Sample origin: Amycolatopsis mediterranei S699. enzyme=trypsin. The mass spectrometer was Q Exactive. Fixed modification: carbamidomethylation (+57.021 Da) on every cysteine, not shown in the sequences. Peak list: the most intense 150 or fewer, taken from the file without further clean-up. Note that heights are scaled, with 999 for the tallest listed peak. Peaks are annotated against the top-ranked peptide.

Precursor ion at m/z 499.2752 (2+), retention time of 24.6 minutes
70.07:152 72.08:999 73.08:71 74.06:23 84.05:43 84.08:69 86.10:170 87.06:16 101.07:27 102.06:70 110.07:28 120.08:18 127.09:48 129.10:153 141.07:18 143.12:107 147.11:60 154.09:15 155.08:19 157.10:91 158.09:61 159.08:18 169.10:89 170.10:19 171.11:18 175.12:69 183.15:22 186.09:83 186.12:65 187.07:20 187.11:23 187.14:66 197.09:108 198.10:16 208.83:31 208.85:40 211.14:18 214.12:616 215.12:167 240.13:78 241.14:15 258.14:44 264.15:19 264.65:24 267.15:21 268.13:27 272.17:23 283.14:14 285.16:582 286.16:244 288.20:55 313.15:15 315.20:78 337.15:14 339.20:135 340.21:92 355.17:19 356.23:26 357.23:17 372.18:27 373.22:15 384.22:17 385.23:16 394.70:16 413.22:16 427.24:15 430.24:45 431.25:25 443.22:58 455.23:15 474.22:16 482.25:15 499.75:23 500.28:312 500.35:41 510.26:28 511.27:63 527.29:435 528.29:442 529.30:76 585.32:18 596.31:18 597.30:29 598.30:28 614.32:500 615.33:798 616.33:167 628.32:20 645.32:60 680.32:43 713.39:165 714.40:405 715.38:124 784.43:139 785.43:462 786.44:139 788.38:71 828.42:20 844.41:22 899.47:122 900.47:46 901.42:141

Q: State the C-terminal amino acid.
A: R (arginine).

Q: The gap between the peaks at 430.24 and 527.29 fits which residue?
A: The observed gap, 97.05, agrees with the residue mass of proline (P), 97.05.

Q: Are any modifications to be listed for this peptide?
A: No.

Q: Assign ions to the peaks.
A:
72.08: immonium V
214.12: b2
285.16: b3
614.32: y6
527.29: y5
286.16: b3 13C
215.12: b2 13C
713.39: y7
70.07: immonium P
784.43: y8
197.09: b2-17
143.12: int. AV-28
169.10: int. VS-18
186.09: int. NA
240.13: int. AVS-18
73.08: immonium V 13C
175.12: y1
186.12: a2
158.09: y1-17
127.09: int. PG-28
430.24: y4
258.14: int. AVS
597.30: y6-17
510.26: y5-17
268.13: b3-17
356.23: a4
431.25: y4 13C
187.11: int. VS
74.06: immonium T
267.15: b3-18
155.08: int. PG
264.15: y5(2+)
170.10: int. VS-18 13C
596.31: y6-18
171.11: int. AV
384.22: b4
198.10: b2-17 13C
413.22: y4-17
87.06: immonium N
241.14: int. AVS-18 13C
373.22: y3

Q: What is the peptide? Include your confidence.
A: {"VNAVSPGPTR": "99%"}

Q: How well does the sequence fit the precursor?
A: Against the calculated m/z of 499.2749, the error is +0.6 ppm.

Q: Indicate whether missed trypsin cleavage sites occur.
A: Missed cleavages: none.